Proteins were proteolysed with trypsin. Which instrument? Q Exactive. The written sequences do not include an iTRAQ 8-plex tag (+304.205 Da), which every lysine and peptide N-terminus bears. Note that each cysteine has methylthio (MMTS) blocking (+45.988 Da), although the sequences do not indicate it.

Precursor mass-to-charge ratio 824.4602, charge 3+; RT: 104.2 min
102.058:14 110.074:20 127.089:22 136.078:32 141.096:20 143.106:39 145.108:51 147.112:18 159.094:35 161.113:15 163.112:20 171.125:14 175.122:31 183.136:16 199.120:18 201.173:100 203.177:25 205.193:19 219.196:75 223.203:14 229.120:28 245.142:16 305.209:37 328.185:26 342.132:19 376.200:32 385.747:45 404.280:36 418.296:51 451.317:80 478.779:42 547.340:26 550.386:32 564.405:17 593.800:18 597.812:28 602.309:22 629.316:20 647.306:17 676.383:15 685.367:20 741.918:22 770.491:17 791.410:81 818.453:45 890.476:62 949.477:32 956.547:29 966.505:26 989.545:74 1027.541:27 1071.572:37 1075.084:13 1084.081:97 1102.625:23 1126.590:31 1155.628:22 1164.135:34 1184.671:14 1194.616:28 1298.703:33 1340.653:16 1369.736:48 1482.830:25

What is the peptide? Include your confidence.
LEEDVVIANLDADKYR
Probability: 99%
Alternative assignments: n/a

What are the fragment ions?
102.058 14 ?
110.074 20 ?
127.089 22 ?
136.078 32 Imm-Y
141.096 20 ?
143.106 39 ?
145.108 51 ?
147.112 18 ?
159.094 35 ?
161.113 15 ?
163.112 20 ?
171.125 14 ?
175.122 31 y1
183.136 16 ?
199.120 18 ?
201.173 100 ?
203.177 25 ?
205.193 19 ?
219.196 75 ?
223.203 14 ?
229.120 28 ?
245.142 16 ?
305.209 37 ?
328.185 26 ?
342.132 19 ?
376.200 32 ?
385.747 45 y3^2
404.280 36 ?
418.296 51 b1
451.317 80 ?
478.779 42 y5^2
547.340 26 b2
550.386 32 ?
564.405 17 ?
593.800 18 ?
597.812 28 ?
602.309 22 ?
629.316 20 ?
647.306 17 ?
676.383 15 b3
685.367 20 y9^2
741.918 22 y10^2
770.491 17 y3
791.410 81 b4
818.453 45 p-H2O^3
890.476 62 b5
949.477 32 ?
956.547 29 y5
966.505 26 ?
989.545 74 b6
1027.541 27 y15^2
1071.572 37 y6
1075.084 13 ?
1084.081 97 ?
1102.625 23 b7
1126.590 31 ?
1155.628 22 ?
1164.135 34 ?
1184.671 14 y7
1194.616 28 ?
1298.703 33 y8
1340.653 16 ?
1369.736 48 y9
1482.830 25 y10